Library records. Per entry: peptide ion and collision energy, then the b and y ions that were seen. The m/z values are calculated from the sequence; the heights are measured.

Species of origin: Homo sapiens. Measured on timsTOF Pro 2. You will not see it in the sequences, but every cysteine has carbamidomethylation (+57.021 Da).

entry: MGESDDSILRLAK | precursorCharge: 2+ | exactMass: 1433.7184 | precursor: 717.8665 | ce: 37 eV
M/Z;Abundance;assignment
318.112;0.79;b3+
487.335;1.00;y4+
520.171;0.30;b5+
600.419;0.75;y5+
713.503;0.45;y6+
800.535;0.32;y7+
915.562;0.75;y8+
1030.589;0.41;y9+
1104.499;0.21;b10+
1117.621;0.38;y10+
1217.583;0.58;b11+
1246.664;0.31;y11+
1288.620;0.14;b12+
1303.685;0.31;y12+
END

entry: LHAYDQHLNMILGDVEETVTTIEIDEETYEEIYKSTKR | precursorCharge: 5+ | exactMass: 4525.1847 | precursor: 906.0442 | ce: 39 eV
M/Z;Abundance;assignment
243.129;0.22;b4++
303.214;0.12;y2+
322.187;0.22;b3+
485.251;0.29;b4+
491.294;0.11;y4+
546.765;1.00;b9++
577.314;0.22;y9++
600.278;0.10;b5+
619.389;0.25;y5+
668.827;0.49;b11++
728.336;0.60;b6+
782.452;0.61;y6+
811.393;0.57;b14++
838.412;0.49;y13++
860.927;0.12;b15++
895.536;0.24;y7+
895.926;0.38;y14++
925.449;0.70;b16++
952.468;0.30;y15++
989.970;0.52;b17++
1016.989;0.61;y16++
1040.494;0.25;b18++
1073.531;0.22;y17++
1092.522;0.28;b9+
1124.055;0.25;y18++
1153.621;0.39;y9+
1174.579;0.11;y19++
1449.731;0.23;b12+
END

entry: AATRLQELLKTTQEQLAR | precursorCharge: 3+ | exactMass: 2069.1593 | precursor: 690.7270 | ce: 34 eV
M/Z;Abundance;assignment
359.240;0.33;y3+
385.711;0.12;b7++
442.253;0.58;b8++
473.751;0.23;y8++
487.299;0.25;y4+
537.799;0.23;y9++
594.341;0.23;y10++
613.367;0.34;b11++
616.341;0.23;y5+
641.373;0.29;b6+
650.883;0.74;y11++
715.404;0.34;y12++
744.400;0.26;y6+
770.416;1.00;b7+
845.448;0.31;y7+
856.471;0.25;b15++
883.500;0.63;b8+
946.495;0.44;y8+
948.531;0.56;b17++
996.584;0.77;b9+
1074.590;0.42;y9+
1124.679;0.39;b10+
1187.674;0.12;y10+
END

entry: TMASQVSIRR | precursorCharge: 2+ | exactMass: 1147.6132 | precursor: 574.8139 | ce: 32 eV
M/Z;Abundance;assignment
233.095;0.66;b2+
304.133;0.54;b3+
391.165;0.51;b4+
519.223;0.95;b5+
531.336;1.00;y4+
630.405;0.24;y5+
845.495;0.90;y7+
916.532;0.24;y8+
974.509;0.61;b9+
1047.573;0.27;y9+
END

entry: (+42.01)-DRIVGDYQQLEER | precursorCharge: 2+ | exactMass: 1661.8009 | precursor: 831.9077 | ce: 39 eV
M/Z;Abundance;assignment
304.162;0.74;y2+
433.204;0.80;y3+
546.288;0.97;y4+
965.469;1.00;y7+
1117.527;0.32;b9+
1230.611;0.72;b10+
1359.654;0.59;b11+
1488.697;0.58;b12+
END

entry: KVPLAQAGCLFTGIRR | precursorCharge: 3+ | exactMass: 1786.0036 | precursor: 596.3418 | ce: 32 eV
M/Z;Abundance;assignment
431.767;0.19;y7++
501.326;0.48;y4+
540.293;0.29;y9++
575.811;0.59;y10++
602.373;0.46;y5+
639.840;1.00;y11++
675.359;0.54;y12++
731.901;0.54;y13++
749.442;0.24;y6+
780.427;0.44;y14++
829.962;0.65;y15++
1150.615;0.40;y10+
END

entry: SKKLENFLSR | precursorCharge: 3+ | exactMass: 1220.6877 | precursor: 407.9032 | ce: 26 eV
M/Z;Abundance;assignment
262.151;0.61;y2+
375.235;1.00;y3+
457.313;0.41;b4+
522.303;0.46;y4+
567.835;0.45;y9++
586.356;0.07;b5+
636.346;0.26;y5+
700.399;0.16;b6+
765.389;0.08;y6+
847.467;0.43;b7+
878.473;0.09;y7+
END

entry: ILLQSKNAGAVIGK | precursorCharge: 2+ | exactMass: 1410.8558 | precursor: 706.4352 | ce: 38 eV
M/Z;Abundance;assignment
204.134;0.45;y2+
227.175;0.60;b2+
317.218;1.00;y3+
340.259;0.61;b3+
416.287;0.08;y4+
468.318;0.37;b4+
487.324;0.26;y5+
544.345;0.07;y6+
555.350;0.17;b5+
615.382;0.26;y7+
683.445;0.24;b6+
729.425;0.38;y8+
797.488;0.08;b7+
857.520;0.07;y9+
868.525;0.16;b8+
944.552;0.08;y10+
996.584;0.17;b10+
1072.611;0.24;y11+
1095.652;0.24;b11+
1185.695;0.19;y12+
1208.736;0.10;b12+
1298.779;0.08;y13+
END

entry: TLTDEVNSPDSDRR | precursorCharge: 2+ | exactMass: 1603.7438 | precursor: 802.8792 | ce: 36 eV
M/Z;Abundance;assignment
316.187;0.69;b3+
331.220;0.81;y2+
533.279;1.00;y4+
560.256;0.18;b5+
659.325;0.21;b6+
946.434;0.34;y8+
1274.538;0.18;b12+
END